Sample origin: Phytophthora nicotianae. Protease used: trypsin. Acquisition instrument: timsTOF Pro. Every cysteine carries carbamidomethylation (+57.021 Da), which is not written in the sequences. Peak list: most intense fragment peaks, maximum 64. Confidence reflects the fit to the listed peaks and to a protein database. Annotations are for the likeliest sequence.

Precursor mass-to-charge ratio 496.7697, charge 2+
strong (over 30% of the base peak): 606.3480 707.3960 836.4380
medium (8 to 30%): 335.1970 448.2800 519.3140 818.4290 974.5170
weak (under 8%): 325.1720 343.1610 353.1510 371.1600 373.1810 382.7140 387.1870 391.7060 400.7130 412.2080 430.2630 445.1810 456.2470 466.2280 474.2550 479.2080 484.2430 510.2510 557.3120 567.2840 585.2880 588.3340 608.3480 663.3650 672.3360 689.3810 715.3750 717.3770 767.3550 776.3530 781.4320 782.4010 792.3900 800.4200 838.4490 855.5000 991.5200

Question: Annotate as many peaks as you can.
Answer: 335.1970 y3, 387.1870 b4, 430.2630 y4-H2O, 448.2800 y4, 519.3140 y5, 588.3340 y6-H2O, 606.3480 y6, 689.3810 y7-H2O, 707.3960 y7, 818.4290 y8-H2O, 836.4380 y8

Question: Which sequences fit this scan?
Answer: GVETSALTSK, probability 0.99